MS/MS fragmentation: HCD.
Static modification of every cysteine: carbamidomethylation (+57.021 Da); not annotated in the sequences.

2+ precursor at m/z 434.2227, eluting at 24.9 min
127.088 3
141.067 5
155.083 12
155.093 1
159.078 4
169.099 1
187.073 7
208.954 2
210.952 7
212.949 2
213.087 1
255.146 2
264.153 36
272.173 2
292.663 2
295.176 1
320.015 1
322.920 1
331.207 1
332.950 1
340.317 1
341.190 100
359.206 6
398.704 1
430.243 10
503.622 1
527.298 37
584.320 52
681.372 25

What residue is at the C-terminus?
Arginine, written R.

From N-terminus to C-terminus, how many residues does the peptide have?
It has 9 residues.

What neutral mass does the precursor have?
866.431 Da, obtained as 2 × (m/z − 1.00728).

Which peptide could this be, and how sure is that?
* ADPGPASPR 99%

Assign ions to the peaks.
127.088 -> int. PG-CO, 155.083 -> int. PG, 159.078 -> a2, 169.099 -> int. PA, 187.073 -> b2, 213.087 -> int. DP, 255.146 -> y2-NH3, 264.153 -> y5²⁺, 272.173 -> y2, 292.663 -> y6²⁺, 341.190 -> y7²⁺, 359.206 -> y3, 398.704 -> y8²⁺, 430.243 -> y4, 527.298 -> y5, 584.320 -> y6, 681.372 -> y7

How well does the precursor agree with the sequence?
A theoretical m/z of 434.2196 puts the error at +7.2 ppm.

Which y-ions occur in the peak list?
y2, y3, y4, y5, y6, y7 and y8.

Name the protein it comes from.
N-terminal EF-hand calcium-binding protein 2 (NECAB2, Q7Z6G3), residues 51 to 59 (other genes whose proteins hold it: 1).